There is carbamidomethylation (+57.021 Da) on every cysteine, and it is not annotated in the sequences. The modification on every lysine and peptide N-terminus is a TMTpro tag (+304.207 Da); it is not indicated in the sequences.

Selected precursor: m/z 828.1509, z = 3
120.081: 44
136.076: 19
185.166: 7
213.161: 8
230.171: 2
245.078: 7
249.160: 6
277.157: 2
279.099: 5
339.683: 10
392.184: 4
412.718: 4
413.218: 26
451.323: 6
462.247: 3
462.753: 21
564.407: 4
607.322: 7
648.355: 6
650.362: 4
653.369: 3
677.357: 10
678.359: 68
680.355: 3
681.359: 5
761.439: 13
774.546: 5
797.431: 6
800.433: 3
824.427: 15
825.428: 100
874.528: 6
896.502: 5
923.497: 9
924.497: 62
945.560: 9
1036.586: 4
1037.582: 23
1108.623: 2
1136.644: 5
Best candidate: LDDLLAYLPSSDTPLLK (fairly high, 90%)
PTMs: only the fixed ones
Chemical formula: C102[13C]14H190N20[15N]4O34
Error: +3.3 ppm
Bond coverage: 8 of 16
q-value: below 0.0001
Measured neutral mass: 2481.431 Da
Residues whose order the peaks leave open: L1-D3, L8-T13, P14-L15
Peak annotations: {"136.076": "imm Y", "451.323": "y_1+", "564.407": "y_2+", "648.355": "b_3+", "761.439": "b_4+", "774.546": "y_4+", "874.528": "b_5+", "945.560": "b_6+", "1108.623": "b_7+"}

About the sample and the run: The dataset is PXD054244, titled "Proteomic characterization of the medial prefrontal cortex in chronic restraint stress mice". Organism of origin: Mus musculus. Recorded for this sample: material: medial prefrontal cortex. The digesting enzyme was trypsin. Instrument for these spectra: Orbitrap Fusion Lumos.